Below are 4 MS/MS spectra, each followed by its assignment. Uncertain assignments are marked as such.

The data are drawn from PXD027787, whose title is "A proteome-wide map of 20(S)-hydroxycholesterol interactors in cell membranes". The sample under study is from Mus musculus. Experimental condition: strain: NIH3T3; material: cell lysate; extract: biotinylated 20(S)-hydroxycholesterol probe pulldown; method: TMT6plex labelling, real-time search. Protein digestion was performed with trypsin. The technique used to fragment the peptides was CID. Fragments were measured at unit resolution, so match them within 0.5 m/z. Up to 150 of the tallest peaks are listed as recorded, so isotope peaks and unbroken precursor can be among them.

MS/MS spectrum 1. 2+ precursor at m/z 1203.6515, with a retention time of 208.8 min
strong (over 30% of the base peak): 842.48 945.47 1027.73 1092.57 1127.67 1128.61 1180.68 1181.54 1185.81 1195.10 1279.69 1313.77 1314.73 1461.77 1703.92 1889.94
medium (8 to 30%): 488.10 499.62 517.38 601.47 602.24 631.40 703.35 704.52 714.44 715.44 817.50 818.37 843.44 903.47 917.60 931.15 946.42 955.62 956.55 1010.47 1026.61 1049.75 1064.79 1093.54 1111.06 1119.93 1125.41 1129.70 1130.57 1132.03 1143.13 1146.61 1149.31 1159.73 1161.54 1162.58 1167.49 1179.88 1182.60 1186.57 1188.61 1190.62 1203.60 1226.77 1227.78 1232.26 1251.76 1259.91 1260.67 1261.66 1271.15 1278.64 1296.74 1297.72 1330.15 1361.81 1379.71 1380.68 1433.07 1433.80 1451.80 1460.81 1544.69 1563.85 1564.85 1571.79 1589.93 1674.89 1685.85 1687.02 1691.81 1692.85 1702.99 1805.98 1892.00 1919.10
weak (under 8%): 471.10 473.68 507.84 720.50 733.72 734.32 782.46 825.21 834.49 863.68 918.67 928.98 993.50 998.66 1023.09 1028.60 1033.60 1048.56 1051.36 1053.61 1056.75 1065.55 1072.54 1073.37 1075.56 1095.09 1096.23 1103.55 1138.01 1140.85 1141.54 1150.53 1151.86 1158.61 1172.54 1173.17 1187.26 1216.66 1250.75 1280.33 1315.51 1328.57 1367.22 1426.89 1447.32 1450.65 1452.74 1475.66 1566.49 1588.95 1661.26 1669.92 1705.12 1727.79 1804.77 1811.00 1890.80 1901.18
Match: (tmt)-TWWNQFSVTALQ(deam)LLQANR (75%); (tmt)-TWWNQ(deam)FSVTALQLLQANR (5%)
Protein: Synaptic vesicle membrane protein VAT-1 homolog (Vat1, Q62465)
Peak assignments (top candidate): 601.47 y5 | 714.44 y6 | 843.44 y7 | 956.55 y8 | 1027.73 y9 | 1128.61 y10 | 1227.78 y11 | 1314.73 y12 | 1461.77 y13 | 1589.93 y14 | 1703.92 y15 | 1889.94 y16 | 517.38 b2 | 703.35 b3 | 817.50 b4 | 945.47 b5 | 1092.57 b6 | 1278.64 b8 | 1379.71 b9 | 1450.65 b10 | 1563.85 b11 | 1692.85 b12 | 1805.98 b13 | 1919.10 b14 | 1296.74 y12-18 | 1075.56 b6-17 | 1161.54 b7-18 | 1260.67 b8-18 | 1261.66 b8-17 | 1433.80 b10-17 | 1674.89 b12-18 | 917.60 a5 | 1250.75 a8 | 704.52 b3 isotope | 946.42 b5 isotope | 1028.60 y9 isotope | 1093.54 b6 isotope | 1129.70 y10 isotope | 1705.12 y15 isotope | 1890.80 y16 isotope

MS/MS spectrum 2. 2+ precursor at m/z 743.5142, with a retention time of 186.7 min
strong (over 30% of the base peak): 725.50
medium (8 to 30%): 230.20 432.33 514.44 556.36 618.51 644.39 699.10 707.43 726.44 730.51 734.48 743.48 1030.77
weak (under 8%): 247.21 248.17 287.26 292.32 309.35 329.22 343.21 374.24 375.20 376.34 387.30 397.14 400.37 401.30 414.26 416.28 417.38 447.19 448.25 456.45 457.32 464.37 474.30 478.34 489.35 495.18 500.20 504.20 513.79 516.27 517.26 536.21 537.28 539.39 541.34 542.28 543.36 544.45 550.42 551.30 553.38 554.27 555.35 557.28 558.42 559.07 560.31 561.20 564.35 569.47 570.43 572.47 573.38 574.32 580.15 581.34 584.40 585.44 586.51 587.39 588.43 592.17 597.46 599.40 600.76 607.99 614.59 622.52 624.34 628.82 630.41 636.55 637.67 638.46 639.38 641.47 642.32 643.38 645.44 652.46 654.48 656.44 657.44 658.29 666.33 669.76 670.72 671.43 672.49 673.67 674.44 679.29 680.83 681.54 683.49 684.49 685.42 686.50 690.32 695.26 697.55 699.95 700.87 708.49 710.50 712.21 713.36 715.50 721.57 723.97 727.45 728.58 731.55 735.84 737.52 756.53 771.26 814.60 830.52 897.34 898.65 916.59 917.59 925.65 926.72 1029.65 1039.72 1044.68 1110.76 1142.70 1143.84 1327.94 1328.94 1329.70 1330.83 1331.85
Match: (tmt)-LLISVGLLAK(tmt) as its M+1 isotope (80%)
Peak assignments: 376.34 y1 | 560.31 y3 | 730.51 y5 | 343.21 b1 | 456.45 b2 | 569.47 b3 | 638.46 b4-18 | 737.52 b5-18 | 457.32 b2 isotope

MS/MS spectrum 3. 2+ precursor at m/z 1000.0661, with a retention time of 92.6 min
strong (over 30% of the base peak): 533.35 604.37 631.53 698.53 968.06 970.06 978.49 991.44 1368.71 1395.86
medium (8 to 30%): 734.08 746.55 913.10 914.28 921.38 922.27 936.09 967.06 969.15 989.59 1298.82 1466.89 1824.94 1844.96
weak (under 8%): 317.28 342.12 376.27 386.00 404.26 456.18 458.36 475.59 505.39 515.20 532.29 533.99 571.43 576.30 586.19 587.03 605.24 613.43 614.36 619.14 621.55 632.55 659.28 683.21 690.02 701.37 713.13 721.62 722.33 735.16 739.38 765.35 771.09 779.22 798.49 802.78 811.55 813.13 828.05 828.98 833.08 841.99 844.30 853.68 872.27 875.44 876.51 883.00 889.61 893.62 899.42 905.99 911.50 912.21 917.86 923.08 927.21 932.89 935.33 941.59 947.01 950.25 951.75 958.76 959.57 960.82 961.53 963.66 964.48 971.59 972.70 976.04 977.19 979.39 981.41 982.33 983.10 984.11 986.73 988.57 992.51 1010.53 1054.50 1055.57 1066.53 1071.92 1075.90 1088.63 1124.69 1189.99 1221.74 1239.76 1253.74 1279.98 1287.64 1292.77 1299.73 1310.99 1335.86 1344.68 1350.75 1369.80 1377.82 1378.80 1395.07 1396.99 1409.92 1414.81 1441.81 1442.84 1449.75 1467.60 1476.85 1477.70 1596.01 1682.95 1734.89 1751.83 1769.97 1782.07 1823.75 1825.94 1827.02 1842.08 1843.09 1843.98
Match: (tmt)-SSEAPPLVNEDVK(tmt)R (99%)
Mass error: +1.2 ppm | Bonds covered: 12 of 13 | Protein: Dolichyl-diphosphooligosaccharide--protein glycosyltransferase subunit 1 (Rpn1, Q91YQ5)
Peak assignments: 532.29 y2 | 631.53 y3 | 746.55 y4 | 875.44 y5 | 989.59 y6 | 1088.63 y7 | 1298.82 y9 | 1395.86 y10 | 698.53 y10(2+) | 1466.89 y11 | 734.08 y11(2+) | 1596.01 y12 | 1682.95 y13 | 841.99 y13(2+) | 317.28 b1 | 404.26 b2 | 533.35 b3 | 604.37 b4 | 701.37 b5 | 911.50 b7 | 1010.53 b8 | 1124.69 b9 | 1253.74 b10 | 1368.71 b11 | 1824.94 b13 | 913.10 b13(2+) | 1377.82 y10-18 | 1449.75 b12-18 | 505.39 a3 | 576.30 a4 | 991.44 p-18(2+) | 605.24 b4 isotope | 632.55 y3 isotope | 1299.73 y9 isotope | 1369.80 b11 isotope | 1396.99 y10 isotope | 1825.94 b13 isotope

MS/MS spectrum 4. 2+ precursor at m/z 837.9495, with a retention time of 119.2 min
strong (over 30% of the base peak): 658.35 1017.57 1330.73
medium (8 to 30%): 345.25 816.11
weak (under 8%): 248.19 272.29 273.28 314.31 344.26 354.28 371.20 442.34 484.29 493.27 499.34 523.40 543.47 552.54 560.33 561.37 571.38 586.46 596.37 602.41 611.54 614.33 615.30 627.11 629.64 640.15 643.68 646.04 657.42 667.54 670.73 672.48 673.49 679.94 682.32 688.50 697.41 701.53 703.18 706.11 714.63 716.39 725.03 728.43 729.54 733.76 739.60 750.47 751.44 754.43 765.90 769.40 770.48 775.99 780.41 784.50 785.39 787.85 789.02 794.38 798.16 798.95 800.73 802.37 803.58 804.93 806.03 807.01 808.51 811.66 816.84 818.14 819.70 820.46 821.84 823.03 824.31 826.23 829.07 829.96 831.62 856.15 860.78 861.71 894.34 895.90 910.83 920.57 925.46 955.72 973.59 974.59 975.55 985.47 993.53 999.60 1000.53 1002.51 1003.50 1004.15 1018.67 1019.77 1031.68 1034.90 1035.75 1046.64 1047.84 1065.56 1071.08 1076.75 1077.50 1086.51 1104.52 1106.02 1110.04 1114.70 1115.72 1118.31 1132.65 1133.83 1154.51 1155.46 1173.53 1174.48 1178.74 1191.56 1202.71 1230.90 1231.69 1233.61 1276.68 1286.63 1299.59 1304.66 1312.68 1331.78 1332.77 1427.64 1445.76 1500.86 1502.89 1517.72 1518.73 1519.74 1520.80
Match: (tmt)-DPTDPTFTSLPVR (99%)
Mass error: +1.0 ppm | Bonds covered: 4 of 12 | Protein: Embigin (Emb, P21995)
Peak assignments: 1017.57 y9 | 1132.65 y10 | 1330.73 y12 | 345.25 b1 | 658.35 b4 | 1304.66 b10 | 1286.63 b10-18 | 829.07 p-18(2+) | 1018.67 y9 isotope | 1133.83 y10 isotope | 1331.78 y12 isotope